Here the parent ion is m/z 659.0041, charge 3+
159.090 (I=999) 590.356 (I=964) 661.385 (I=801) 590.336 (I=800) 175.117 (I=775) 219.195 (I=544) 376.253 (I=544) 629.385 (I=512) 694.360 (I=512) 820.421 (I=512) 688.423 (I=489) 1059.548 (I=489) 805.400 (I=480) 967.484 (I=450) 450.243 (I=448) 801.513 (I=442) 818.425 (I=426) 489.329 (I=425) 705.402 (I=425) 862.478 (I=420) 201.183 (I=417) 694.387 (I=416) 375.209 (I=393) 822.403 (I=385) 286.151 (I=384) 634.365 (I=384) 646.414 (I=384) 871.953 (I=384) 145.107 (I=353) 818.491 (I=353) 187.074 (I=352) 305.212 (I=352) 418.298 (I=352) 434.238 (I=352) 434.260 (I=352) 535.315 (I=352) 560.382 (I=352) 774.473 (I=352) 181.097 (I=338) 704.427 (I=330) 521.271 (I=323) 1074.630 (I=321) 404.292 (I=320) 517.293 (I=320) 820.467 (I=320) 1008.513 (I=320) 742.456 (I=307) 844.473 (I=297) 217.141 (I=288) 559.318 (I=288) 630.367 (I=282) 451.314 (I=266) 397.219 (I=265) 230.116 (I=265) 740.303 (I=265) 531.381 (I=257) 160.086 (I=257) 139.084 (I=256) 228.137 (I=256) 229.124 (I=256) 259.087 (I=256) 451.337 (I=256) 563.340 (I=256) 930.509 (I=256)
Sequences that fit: {"(+304.21)-ETIGDFWQMIFQR": "very strong, 99%"}
Monoisotopic mass: 1973.9976 Da
Precursor error: -3.6 ppm
Bonds covered: 8 of 12
Neutral mass: 1973.990 Da
Residues whose order the peaks leave open: T2-G4, W7-Q8, F11-Q12
Explained peaks: 159.090 = immonium W, 175.117 = y1, 286.151 = y2-17, 305.212 = cleaved tag, 434.260 = b1, 450.243 = y3, 517.293 = b2-18, 563.340 = y4, 630.367 = b3-18, 694.360 = y5, 705.402 = b4, 805.400 = y6-17, 820.421 = b5, 967.484 = b6, 1008.513 = y7

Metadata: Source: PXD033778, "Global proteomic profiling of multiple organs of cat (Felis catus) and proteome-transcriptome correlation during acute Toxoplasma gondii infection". Sample origin: Felis catus. Experimental condition: time: 7 days post-infection. The protease here was trypsin. The instrument was TripleTOF 5600.